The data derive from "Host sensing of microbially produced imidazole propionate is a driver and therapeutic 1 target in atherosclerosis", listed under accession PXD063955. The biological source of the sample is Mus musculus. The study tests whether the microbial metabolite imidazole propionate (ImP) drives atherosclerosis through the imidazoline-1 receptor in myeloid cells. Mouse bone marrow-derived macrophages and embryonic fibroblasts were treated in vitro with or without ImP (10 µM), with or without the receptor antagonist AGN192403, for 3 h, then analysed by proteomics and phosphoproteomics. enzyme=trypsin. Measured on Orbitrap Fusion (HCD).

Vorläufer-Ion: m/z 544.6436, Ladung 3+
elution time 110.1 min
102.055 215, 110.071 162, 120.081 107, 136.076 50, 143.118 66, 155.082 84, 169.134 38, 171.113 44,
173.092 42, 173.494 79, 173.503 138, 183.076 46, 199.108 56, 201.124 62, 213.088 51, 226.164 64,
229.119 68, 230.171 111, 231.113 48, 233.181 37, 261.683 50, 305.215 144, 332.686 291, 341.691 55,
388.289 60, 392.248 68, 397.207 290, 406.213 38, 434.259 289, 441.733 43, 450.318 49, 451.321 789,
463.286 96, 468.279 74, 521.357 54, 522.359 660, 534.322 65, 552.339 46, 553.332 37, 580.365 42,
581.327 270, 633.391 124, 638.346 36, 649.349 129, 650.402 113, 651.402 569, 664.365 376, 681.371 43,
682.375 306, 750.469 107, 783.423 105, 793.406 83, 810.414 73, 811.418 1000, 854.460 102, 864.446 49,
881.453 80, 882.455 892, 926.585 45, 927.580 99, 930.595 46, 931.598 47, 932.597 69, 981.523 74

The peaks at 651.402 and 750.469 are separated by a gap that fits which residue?
Difference 99.067, in line with valine (V) (residue mass 99.068).

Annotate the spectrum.
451.321 = y1+ | 226.164 = y1++ | 522.359 = y2+ | 261.683 = y2++ | 651.402 = y3+ | 750.469 = y4+ | 434.259 = b1+ | 581.327 = b2+ | 682.375 = b3+ | 811.418 = b4+ | 882.455 = b5+ | 981.523 = b6+ | 633.391 = y3-H2O+ | 664.365 = b3-H2O+ | 793.406 = b4-H2O+ | 864.446 = b5-H2O+ | 553.332 = a2+ | 783.423 = a4+ | 854.460 = a5+ | 143.118 = internal-AV-CO | 171.113 = internal-AV | 201.124 = internal-VE-CO | 229.119 = internal-VE | 102.055 = imm. E | 120.081 = imm. F | 305.215 = tag ion

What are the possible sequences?
[TMTpro]-EFTEAVEAK[TMTpro]
Certainty: 0.99

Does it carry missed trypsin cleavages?
Zero.